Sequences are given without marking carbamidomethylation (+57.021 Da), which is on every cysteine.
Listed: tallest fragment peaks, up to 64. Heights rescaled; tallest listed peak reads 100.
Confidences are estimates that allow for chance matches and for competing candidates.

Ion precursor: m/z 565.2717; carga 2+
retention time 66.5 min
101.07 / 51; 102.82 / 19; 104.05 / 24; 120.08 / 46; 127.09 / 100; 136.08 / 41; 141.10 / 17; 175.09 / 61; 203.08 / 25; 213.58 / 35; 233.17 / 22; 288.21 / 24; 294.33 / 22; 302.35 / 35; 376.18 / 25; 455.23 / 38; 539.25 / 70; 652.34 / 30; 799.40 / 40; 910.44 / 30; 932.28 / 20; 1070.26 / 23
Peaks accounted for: {"y3+": 376.18, "y4+": 539.25, "y5+": 652.34, "y6+": 799.40, "b2+": 203.08, "y7-NH3+": 910.44, "y7-H2O++": 455.23, "a2+": 175.09, "Imm-Q": 101.07, "Imm-M": 104.05, "Imm-F": 120.08, "Imm-Y": 136.08}
Proposed sequence: AMQFIYNDK 99%
PTMs: none; Elemental formula: C51H76N12O15S; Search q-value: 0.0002; Source protein: ATP-dependent RNA helicase SUV3, mitochondrial (SUV3, P32580); Protein positions: 89-97; Residues the ladder does not order: A1-M2, N7-K9

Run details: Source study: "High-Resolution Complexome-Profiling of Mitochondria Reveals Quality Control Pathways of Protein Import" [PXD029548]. Sample species: Saccharomyces cerevisiae. The sample: material: isolated mitochondria; extract: digitonin-solubilised protein complexes, blue native gel slice; fraction: gel slice 113. Peptides were generated by digestion with trypsin. For these measurements the instrument was Orbitrap Exploris 480.